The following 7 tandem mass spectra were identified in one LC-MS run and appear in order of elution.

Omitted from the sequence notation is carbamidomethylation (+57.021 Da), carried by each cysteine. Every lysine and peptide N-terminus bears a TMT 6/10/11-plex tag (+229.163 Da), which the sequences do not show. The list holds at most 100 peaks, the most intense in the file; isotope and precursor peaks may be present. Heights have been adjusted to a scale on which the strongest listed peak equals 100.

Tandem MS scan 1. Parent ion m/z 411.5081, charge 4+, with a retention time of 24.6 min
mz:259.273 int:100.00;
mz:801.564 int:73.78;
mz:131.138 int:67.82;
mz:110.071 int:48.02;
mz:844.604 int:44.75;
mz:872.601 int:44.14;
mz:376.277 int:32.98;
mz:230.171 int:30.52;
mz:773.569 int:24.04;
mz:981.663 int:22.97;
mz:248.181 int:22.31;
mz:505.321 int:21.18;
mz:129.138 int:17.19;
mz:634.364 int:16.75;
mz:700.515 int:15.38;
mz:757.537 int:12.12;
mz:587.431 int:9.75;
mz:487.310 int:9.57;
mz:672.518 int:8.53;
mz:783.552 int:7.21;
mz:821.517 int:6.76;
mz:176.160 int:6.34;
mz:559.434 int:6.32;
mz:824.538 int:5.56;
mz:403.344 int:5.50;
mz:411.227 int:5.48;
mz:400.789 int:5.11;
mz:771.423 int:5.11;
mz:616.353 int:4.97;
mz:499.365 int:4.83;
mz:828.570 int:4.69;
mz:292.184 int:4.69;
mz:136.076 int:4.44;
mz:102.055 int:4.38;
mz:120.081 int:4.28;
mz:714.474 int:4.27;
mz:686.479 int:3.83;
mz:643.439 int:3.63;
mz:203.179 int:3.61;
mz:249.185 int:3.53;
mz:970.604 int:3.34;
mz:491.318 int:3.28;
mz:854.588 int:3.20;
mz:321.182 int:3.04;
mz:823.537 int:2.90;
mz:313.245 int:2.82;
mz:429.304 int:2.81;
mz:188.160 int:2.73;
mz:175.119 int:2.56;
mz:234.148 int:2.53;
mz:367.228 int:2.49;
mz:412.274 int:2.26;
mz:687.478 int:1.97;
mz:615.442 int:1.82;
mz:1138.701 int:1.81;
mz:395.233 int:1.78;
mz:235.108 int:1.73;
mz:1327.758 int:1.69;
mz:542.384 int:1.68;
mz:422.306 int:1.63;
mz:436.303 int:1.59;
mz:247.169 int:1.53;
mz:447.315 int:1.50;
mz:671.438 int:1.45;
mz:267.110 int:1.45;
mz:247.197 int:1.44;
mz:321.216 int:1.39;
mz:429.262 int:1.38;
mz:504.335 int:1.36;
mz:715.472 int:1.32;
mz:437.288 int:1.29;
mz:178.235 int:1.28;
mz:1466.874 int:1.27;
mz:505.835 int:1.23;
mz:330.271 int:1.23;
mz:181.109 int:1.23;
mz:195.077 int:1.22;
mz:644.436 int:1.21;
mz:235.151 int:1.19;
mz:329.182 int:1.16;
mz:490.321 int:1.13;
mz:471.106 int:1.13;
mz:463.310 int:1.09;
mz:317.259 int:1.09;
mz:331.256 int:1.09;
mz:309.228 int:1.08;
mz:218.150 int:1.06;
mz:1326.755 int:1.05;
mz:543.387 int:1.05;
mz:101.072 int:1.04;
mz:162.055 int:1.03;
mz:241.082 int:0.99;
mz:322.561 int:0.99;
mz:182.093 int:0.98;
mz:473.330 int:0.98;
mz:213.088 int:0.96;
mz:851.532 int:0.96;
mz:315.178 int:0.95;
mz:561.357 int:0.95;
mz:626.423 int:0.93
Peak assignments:
y1 376.277
y2 505.321
y3 634.364
y4 771.423
y6(3+) 315.178
b1 587.431
b2 700.515
b3 801.564
b4 872.601
b6 1138.701
y2-18 487.310
y3-18 616.353
b3-18 783.552
b4-18 854.588
a1 559.434
a2 672.518
a3 773.569
a4 844.604
internal-HE 267.110
immonium E 102.055
immonium H 110.071
cleaved tag 230.171
tag reporter 129.138
tag reporter 131.138
Suggested sequence: KLTAHEEK, probability 99%

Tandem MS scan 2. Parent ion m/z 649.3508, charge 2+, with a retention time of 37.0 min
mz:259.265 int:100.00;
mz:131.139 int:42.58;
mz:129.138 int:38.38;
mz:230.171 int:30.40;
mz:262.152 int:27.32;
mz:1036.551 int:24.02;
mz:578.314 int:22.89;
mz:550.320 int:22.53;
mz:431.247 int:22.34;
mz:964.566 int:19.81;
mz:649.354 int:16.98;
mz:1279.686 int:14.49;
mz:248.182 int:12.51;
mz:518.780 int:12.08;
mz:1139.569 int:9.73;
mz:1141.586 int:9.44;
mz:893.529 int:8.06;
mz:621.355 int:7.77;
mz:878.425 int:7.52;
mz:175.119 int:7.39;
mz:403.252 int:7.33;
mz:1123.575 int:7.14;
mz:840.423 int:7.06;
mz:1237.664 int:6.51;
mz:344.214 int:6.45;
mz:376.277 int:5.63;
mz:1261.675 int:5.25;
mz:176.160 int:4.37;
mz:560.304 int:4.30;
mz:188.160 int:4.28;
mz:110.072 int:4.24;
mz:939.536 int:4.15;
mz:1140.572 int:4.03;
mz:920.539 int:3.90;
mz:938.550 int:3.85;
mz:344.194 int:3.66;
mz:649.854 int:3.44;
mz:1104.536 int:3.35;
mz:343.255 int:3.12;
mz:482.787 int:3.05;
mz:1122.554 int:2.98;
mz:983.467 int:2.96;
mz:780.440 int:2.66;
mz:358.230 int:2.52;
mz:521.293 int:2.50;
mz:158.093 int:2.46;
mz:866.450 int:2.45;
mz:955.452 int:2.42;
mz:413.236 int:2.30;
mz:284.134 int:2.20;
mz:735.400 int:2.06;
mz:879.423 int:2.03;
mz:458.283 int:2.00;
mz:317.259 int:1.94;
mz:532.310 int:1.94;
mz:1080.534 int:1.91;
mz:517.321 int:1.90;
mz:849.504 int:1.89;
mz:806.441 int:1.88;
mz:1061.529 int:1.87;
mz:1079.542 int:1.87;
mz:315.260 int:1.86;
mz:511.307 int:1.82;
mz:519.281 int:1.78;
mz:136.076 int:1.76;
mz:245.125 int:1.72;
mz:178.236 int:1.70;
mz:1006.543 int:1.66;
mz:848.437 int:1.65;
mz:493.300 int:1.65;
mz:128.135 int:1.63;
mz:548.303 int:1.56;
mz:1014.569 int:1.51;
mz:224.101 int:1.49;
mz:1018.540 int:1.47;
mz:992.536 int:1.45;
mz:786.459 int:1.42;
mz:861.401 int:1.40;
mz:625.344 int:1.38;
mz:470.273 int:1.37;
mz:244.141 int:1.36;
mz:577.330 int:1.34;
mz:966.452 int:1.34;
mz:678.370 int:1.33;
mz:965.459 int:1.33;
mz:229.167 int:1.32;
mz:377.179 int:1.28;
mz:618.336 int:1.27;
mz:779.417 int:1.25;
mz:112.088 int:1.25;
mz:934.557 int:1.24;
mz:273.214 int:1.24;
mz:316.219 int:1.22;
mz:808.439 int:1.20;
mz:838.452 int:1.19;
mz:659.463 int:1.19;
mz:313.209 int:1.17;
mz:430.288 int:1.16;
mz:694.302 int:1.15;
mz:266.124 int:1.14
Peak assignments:
y1 175.119
y8 840.423
y9 955.452
b1 343.255
b2 458.283
b4 678.370
b5 779.417
b6 866.450
y1-17 158.093
b6-18 848.437
a1 315.260
a2 430.288
a6 838.452
p(2+) 649.354
immonium R-17 112.088
immonium Y 136.076
cleaved tag 230.171
tag reporter 128.135
tag reporter 129.138
tag reporter 131.139
p(2+)+i 649.854
Suggested sequence: IDGYTSVGTR, probability 90%

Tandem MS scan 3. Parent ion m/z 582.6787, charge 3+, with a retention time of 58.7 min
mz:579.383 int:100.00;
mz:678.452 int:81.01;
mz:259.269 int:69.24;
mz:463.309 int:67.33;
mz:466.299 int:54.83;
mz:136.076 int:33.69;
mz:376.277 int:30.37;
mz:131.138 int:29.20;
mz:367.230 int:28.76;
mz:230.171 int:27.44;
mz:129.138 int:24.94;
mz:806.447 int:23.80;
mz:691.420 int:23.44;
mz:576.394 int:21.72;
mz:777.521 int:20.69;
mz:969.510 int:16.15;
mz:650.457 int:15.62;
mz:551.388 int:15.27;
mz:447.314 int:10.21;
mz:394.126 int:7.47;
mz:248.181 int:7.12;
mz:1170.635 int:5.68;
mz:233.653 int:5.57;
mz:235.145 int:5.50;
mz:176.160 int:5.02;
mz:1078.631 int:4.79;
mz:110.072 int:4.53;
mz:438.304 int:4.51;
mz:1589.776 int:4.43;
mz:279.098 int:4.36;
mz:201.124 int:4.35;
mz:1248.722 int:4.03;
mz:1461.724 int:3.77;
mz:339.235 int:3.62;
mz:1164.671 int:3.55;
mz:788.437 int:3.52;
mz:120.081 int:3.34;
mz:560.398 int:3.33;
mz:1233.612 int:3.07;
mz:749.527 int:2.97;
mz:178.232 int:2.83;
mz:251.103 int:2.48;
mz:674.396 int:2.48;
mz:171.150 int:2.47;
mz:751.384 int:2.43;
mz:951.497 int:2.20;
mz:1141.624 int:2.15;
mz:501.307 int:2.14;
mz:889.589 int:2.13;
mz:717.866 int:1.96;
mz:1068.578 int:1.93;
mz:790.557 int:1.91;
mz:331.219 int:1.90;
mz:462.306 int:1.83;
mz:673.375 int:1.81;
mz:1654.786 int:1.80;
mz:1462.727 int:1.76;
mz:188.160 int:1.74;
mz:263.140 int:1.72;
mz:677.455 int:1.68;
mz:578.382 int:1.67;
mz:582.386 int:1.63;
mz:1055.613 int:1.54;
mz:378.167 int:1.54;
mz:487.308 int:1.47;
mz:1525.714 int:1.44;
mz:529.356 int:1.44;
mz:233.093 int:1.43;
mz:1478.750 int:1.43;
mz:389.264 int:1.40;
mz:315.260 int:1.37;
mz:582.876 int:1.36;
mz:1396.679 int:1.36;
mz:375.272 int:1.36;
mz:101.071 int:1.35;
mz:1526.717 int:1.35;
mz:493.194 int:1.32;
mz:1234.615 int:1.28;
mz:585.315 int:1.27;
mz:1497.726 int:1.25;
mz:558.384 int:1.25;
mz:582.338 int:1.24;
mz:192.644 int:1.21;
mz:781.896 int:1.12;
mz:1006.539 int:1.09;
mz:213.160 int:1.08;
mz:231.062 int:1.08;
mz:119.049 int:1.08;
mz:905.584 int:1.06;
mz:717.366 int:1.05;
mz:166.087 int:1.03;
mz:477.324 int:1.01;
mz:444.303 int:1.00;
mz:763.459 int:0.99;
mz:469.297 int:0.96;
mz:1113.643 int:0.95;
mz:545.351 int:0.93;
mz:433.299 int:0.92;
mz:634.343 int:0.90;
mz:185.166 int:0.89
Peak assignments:
y1 376.277
y2 463.309
y3 576.394
y4 691.420
y5 806.447
y6 969.510
y7 1068.578
b1 367.230
b2 466.299
b2(2+) 233.653
b3 579.383
b4 678.452
b5 777.521
b5(2+) 389.264
b7 1055.613
b8 1170.635
y3-18 558.384
y4-17 674.396
y5-18 788.437
y6-18 951.497
a1 339.235
a2 438.304
a3 551.388
a4 650.457
a5 749.527
internal-VL-28 185.166
internal-LS 201.124
internal-VL 213.160
internal-DD 231.062
internal-VY-28 235.145
internal-YD-28 251.103
internal-VY 263.140
internal-YD 279.098
internal-VYD 378.167
internal-YDD 394.126
internal-VYDD 493.194
immonium H 110.072
immonium Y 136.076
cleaved tag 230.171
tag reporter 129.138
tag reporter 131.138
Suggested sequence: HVLVVYDDLSK, probability 99%

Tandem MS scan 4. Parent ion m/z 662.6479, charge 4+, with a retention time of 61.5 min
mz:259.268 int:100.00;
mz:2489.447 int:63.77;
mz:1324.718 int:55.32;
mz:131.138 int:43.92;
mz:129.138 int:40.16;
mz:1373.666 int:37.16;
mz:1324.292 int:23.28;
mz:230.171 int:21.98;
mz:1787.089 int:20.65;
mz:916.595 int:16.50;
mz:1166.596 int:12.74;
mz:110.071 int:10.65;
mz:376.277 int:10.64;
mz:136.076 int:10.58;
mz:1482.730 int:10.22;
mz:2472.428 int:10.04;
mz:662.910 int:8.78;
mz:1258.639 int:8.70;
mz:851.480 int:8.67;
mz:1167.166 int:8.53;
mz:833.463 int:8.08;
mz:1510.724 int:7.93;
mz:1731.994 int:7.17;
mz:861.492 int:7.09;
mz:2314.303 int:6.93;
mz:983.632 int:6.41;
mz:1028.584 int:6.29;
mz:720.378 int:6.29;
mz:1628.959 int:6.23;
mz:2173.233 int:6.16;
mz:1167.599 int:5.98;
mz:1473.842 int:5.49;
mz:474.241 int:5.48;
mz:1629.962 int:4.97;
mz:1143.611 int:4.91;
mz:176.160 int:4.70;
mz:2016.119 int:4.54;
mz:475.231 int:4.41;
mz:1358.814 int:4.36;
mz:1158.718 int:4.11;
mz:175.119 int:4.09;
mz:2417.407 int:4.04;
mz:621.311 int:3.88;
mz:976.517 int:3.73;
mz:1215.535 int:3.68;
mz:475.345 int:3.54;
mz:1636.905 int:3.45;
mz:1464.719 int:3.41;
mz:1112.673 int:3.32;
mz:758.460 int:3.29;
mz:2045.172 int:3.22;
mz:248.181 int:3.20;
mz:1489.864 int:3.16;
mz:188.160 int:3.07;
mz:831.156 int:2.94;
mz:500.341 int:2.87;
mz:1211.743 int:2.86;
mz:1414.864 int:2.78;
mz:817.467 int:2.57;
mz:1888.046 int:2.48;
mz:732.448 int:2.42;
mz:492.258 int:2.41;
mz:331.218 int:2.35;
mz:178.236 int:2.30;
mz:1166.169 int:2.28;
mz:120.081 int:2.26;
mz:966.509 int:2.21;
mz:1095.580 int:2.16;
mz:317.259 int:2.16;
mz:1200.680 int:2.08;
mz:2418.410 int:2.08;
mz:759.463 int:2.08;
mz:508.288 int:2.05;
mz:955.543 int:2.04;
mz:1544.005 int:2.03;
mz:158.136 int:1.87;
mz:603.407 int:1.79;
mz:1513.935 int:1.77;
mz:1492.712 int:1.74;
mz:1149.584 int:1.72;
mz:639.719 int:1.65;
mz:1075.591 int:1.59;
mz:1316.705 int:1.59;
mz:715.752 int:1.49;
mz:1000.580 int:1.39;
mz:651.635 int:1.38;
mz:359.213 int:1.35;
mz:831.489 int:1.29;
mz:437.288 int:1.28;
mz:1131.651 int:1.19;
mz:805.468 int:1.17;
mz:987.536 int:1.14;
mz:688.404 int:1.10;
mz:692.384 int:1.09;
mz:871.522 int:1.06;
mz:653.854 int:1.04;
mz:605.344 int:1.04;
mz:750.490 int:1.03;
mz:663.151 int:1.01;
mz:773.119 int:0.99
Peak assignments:
y1 376.277
y2 475.345
y3 603.407
y4 732.448
y5 861.492
y6 976.517
y7 1075.591
y9 1489.864
y11 1731.994
y14(3+) 773.119
b1 331.218
b4 916.595
b6 1158.718
b10 1787.089
b12 2045.172
b13 2173.233
p(2+) 1324.292
cleaved tag 230.171
tag reporter 129.138
tag reporter 131.138
Suggested sequence: TLKDLEGKVDEEQVK, probability 90%
Probable co-eluting peptide: KYYDDDDHYYDFVESYKK, charge 5, m/z 662.74; its peaks: b2 750.490, y4 983.632, b4 1028.584, y5 1112.673, b5 1143.611, y6 1211.743, b6 1258.639, y7 1358.814, b7 1373.666, y8 1473.842, b8 1510.724, y9 1636.905

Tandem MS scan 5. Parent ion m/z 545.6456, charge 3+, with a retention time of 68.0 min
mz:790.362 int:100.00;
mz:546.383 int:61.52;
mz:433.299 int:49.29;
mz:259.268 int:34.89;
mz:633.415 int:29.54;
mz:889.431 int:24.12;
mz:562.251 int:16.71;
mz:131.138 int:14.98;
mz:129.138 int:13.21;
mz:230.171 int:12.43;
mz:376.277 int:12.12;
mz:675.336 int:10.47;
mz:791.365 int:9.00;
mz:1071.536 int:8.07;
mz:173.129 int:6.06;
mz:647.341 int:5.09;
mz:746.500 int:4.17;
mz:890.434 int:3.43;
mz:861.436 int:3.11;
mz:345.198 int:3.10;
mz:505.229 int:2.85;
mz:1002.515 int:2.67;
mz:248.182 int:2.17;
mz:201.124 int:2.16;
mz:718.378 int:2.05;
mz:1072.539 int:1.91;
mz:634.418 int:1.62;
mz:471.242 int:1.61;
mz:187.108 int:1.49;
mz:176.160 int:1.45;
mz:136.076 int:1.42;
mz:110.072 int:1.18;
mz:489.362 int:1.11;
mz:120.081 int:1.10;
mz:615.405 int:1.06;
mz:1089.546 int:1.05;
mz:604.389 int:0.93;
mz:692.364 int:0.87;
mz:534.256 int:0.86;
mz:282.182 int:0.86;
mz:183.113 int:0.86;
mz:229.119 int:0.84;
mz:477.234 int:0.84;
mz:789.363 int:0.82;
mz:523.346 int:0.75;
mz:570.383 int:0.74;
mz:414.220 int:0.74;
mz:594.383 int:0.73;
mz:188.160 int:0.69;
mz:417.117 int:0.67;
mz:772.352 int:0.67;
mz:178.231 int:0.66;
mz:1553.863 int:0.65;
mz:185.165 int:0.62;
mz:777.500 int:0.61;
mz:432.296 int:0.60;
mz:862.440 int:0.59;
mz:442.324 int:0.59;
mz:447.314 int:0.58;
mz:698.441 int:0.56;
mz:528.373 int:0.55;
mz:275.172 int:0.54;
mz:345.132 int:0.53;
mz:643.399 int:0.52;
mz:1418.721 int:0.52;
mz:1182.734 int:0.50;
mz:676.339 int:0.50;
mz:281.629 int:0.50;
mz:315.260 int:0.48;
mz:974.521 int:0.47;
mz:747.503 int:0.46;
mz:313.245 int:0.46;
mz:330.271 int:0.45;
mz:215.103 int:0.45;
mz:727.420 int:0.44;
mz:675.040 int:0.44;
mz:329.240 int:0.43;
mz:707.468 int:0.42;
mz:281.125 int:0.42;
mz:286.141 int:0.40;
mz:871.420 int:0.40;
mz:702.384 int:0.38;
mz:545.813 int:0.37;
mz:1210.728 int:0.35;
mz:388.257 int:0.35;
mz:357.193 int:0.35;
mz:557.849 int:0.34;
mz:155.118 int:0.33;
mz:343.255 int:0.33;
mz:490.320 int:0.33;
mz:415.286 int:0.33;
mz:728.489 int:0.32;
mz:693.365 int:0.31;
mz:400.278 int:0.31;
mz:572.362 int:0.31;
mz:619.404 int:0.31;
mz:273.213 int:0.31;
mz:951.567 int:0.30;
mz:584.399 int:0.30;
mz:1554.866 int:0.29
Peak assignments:
y1 376.277
y2 433.299
y4 633.415
y5 746.500
b1 345.198
b2 505.229
b3 562.251
b4 675.336
b5 790.362
b6 889.431
b7 1002.515
b8 1089.546
y2-18 415.286
y3-18 528.373
y4-18 615.405
y5-18 728.489
b5-18 772.352
b6-18 871.420
b8-18 1071.536
a2 477.234
a3 534.256
a4 647.341
a6 861.436
a7 974.521
internal-IS-28 173.129
internal-IS-18 183.113
internal-DV-28 187.108
internal-IS 201.124
internal-DV 215.103
internal-LD 229.119
internal-GLD 286.141
cleaved tag 230.171
tag reporter 129.138
tag reporter 131.138
y4+i 634.418
b4+i 676.339
y5+i 747.503
b5+i 791.365
a6+i 862.440
b6+i 890.434
b8-18+i 1072.539
Suggested sequence: DCGLDVISIGK, probability 99%

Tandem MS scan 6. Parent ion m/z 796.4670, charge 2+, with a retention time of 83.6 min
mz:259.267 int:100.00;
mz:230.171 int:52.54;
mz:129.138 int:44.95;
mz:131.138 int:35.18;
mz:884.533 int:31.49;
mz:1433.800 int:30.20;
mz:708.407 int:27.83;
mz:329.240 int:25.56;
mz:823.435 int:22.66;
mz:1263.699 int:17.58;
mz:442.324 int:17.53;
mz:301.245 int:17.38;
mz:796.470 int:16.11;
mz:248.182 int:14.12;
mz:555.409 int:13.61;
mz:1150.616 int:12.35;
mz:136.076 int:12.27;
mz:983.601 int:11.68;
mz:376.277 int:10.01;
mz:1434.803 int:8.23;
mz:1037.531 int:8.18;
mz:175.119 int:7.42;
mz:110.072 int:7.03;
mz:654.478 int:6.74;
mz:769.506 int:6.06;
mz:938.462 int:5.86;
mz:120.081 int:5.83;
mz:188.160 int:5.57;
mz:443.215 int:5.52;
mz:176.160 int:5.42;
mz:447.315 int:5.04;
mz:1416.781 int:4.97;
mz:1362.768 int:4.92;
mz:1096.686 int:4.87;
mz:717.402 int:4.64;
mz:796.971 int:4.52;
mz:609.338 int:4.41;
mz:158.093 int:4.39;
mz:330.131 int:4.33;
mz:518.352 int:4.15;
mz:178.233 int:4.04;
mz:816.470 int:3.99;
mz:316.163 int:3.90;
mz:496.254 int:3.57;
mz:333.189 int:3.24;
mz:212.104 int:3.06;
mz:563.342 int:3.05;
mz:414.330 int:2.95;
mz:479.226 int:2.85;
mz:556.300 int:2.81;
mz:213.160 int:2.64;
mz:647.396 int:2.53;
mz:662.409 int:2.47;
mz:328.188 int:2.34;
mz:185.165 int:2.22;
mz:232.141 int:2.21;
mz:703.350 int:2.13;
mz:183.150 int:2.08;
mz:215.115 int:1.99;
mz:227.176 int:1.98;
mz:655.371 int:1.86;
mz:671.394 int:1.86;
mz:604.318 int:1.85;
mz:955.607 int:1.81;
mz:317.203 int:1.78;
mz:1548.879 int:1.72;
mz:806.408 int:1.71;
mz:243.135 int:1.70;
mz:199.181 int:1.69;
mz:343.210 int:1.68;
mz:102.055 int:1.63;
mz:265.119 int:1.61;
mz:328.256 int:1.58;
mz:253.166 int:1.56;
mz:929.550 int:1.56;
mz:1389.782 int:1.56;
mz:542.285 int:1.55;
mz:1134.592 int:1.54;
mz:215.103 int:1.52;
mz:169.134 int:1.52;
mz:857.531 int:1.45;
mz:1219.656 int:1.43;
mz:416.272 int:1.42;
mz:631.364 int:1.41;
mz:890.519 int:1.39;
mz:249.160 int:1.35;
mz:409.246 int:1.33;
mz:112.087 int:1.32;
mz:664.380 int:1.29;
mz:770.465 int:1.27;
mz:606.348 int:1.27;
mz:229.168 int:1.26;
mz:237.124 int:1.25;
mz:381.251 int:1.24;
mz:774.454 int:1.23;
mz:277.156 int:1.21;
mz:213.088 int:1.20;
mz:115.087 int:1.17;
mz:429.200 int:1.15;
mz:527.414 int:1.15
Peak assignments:
y1 175.119
y2 232.141
y3 333.189
y4 496.254
y5 609.338
y6 708.407
y7 823.435
y8 938.462
y9 1037.531
y10 1150.616
y11 1263.699
b1 329.240
b2 442.324
b3 555.409
b4 654.478
b5 769.506
b6 884.533
b7 983.601
b8 1096.686
y1-17 158.093
y2-17 215.115
y3-17 316.163
y4-17 479.226
y7-17 806.408
a1 301.245
a2 414.330
a3 527.414
a7 955.607
p(2+) 796.470
internal-LV-28 185.165
internal-IL-28 199.181
internal-LV 213.160
internal-VD 215.103
internal-IL 227.176
internal-YT-28 237.124
internal-LY-28 249.160
internal-YT 265.119
internal-LY 277.156
internal-LVD 328.188
internal-VDD 330.131
internal-VDDV 429.200
internal-LVDD 443.215
immonium R-17 112.087
immonium Y 136.076
cleaved tag 230.171
tag reporter 129.138
tag reporter 131.138
p(2+)+i 796.971
Suggested sequence: VILVDDVLYTGR, probability 99%

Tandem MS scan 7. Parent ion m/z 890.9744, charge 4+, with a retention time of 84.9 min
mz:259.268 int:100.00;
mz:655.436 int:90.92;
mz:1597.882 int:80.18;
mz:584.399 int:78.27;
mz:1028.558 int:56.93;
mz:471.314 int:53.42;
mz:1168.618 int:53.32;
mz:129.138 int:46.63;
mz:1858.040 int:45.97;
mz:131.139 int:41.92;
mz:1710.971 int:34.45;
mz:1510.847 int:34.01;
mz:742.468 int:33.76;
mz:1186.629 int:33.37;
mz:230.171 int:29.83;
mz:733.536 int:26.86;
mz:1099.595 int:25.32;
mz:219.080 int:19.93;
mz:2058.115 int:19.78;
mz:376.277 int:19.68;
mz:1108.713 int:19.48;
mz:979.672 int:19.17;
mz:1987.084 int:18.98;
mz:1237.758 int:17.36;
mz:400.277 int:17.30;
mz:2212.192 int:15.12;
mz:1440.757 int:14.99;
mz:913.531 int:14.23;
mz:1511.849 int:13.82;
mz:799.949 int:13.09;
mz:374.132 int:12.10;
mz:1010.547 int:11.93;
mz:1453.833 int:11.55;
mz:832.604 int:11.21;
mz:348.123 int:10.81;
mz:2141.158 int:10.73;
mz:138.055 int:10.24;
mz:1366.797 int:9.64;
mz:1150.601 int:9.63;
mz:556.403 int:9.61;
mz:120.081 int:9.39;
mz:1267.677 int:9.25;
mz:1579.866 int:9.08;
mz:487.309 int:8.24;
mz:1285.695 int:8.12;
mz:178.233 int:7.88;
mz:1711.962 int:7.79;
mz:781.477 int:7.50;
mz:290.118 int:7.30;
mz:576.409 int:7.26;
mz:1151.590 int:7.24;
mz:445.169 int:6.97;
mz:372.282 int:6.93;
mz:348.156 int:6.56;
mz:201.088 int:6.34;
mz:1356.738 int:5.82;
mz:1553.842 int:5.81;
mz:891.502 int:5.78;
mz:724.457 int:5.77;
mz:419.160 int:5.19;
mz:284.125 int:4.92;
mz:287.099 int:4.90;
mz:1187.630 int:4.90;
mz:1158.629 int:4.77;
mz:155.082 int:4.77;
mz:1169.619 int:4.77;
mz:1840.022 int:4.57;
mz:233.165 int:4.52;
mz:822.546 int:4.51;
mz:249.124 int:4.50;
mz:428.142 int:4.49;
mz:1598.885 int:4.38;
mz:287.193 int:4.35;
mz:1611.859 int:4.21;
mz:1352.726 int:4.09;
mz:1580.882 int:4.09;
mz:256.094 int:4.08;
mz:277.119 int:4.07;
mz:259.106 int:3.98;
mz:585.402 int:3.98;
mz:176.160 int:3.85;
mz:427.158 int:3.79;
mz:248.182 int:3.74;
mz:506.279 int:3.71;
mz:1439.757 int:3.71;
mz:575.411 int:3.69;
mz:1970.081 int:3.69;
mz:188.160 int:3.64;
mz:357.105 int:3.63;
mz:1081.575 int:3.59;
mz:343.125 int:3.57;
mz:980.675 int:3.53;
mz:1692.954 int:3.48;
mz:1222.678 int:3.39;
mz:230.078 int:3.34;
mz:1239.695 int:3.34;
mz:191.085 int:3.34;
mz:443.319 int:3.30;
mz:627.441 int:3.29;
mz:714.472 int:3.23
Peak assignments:
y1 376.277
y2 733.536
y3 832.604
y4 979.672
y5 1108.713
y6 1237.758
y7 1366.797
y8 1453.833
y9 1510.847
y10 1597.882
y11 1710.971
y12 1858.040
y13 1987.084
y14 2058.115
b1 287.193
b2 400.277
b3 471.314
b4 584.399
b5 655.436
b6 742.468
b8 913.531
b9 1028.558
b10 1099.595
b11 1186.629
b12 1285.695
b13 1356.738
y10-18 1579.866
y11-18 1692.954
y12-18 1840.022
y15-64 2141.158
y16-64 2212.192
b6-18 724.457
b7-18 781.477
b9-18 1010.547
b11-18 1168.618
b12-18 1267.677
a2 372.282
a3 443.319
a4 556.403
a5 627.441
a6 714.472
a11 1158.629
p(3+) 1187.630
internal-AM(+15.99)-28 191.085
internal-AE 201.088
internal-AM(+15.99) 219.080
internal-ND 230.078
internal-EF-28 249.124
internal-SGN 259.106
internal-EF 277.119
internal-GND 287.099
internal-AM(+15.99)A 290.118
internal-M(+15.99)AE 348.123
internal-AEF 348.156
internal-SGND 374.132
internal-AM(+15.99)AE 419.160
immonium F 120.081
cleaved tag 230.171
tag reporter 129.138
tag reporter 131.139
b4+i 585.402
y4+i 980.675
b11-18+i 1169.619
y9+i 1511.849
y10-18+i 1580.882
y10+i 1598.885
y11+i 1711.962
Suggested sequence: GIAIASGNDASVAM(+15.99)AEFISGSEEEFVKK, probability 99%

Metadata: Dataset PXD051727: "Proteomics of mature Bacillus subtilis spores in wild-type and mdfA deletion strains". Sample from Bacillus subtilis PY79. The sample: strain: PY79; material: mature spores; extract: high pH reversed-phase peptide fraction; fraction: 4. The proteins underwent trypsin digestion. Note that the instrument was Orbitrap Fusion.